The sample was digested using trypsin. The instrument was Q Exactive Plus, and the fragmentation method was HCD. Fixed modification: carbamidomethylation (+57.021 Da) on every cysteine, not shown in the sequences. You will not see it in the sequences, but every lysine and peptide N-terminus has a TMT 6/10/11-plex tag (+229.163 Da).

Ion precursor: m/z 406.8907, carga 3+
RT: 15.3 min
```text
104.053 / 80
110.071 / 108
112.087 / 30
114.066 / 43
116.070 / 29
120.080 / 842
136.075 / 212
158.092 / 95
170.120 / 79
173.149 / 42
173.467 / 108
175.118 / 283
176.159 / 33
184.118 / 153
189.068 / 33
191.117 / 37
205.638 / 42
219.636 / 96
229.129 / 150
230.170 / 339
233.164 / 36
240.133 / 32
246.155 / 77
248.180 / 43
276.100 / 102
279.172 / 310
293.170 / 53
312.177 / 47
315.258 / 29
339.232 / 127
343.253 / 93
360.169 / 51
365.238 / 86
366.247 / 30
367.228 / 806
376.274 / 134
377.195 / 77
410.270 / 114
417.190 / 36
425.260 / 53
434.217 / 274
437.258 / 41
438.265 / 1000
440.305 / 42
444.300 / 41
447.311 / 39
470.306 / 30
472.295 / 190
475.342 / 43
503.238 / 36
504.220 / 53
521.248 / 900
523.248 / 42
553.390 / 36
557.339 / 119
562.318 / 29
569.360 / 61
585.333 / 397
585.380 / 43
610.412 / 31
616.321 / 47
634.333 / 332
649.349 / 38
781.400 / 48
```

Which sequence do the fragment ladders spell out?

For precursor m/z 406.8907 and charge 3+: neutral mass 1217.650 Da.

For the y series, read from the C-terminus and start from water plus a proton (19.018):
y1 175.118: +156.100 = R
y2 246.155: +71.037 = A
y3 377.195: +131.040 = M
y4 434.217: +57.022 = G
y5 521.248: +87.031 = S
y6 634.333: +113.085 = L/I
y7 781.400: +147.067 = F
From the final y ion to the whole peptide (MH+): 437.26 = a gap that could be A + H, after taking off the terminal +229.16

Take a proton (1.007) as the start and read the b series from the N-terminus:
b1 367.228: +366.221 = H with the terminal +229.16
b2 438.265: +71.037 = A
b3 585.333: +147.068 = F

The spectrum matches HAFLSGMAR, whose calculated mass is 1217.654 Da. The mass differences alone cannot distinguish L from I.

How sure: firm, 99%
Matched peaks:
mz,ion
104.053,imm(M)
110.071,imm(H)
112.087,imm(R-NH3)
120.080,imm(F)
158.092,y1-NH3
175.118,y1
184.118,b1++
189.068,int. GM
219.636,b2++
229.129,y2-NH3
230.170,whole tag
246.155,y2
276.100,int. SGM
293.170,b3++
339.232,a1
360.169,y3-NH3
367.228,b1
377.195,y3
410.270,a2
417.190,y4-NH3
434.217,y4
438.265,b2
503.238,y5-H2O
504.220,y5-NH3
521.248,y5
557.339,a3
585.333,b3
616.321,y6-H2O
634.333,y6
781.400,y7